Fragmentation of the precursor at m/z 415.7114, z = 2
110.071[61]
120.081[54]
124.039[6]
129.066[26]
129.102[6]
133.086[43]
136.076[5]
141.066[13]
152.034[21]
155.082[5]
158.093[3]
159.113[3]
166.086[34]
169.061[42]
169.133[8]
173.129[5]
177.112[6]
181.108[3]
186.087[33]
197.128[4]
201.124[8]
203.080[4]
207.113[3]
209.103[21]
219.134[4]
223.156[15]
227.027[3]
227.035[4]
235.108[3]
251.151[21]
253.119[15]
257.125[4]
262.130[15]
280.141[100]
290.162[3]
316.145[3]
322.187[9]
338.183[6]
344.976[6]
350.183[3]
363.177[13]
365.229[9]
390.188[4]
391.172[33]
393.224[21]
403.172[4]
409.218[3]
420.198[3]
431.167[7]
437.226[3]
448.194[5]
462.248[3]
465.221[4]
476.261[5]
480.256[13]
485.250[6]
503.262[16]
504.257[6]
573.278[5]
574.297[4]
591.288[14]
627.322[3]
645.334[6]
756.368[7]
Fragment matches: 110.071 H immonium, 120.081 F immonium, 158.093 a2+, 166.086 y1+, 169.061 b2-NH3+, 186.087 b2+, 235.108 y2-H2O+, 253.119 y2+, 257.125 b3+, 280.141 internal-AAH, 322.187 internal-AHL, 338.183 internal-HLS, 393.224 internal-AAHL, 409.218 internal-AHLS, 437.226 a5+, 448.194 b5-NH3+, 465.221 b5+, 485.250 y4-H2O+, 503.262 y4+, 574.297 y5+, 627.322 y6-H2O+, 645.334 y6+, 756.368 y7-NH3+
Ranked matches: {"GQAAHLSF": "secure"}
Modifications: none | Share of listed intensity explained: 53% | From protein: Cytochrome P450 1B1 (CYP1B1, Q16678) | Protein positions: 67-74 | Protein's organism: Homo sapiens | Neutral mass: 829.408 Da | Residues the ladder does not order: G1-Q2

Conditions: The sample comes from Homo sapiens. The sample: material: lung tumor tissue; clinical group: non-small cell lung carcinoma; extract: MHC class I immunoprecipitation (W6/32), eluted peptides. The peptides were not produced by a protease digestion step. Instrument: orbitrap.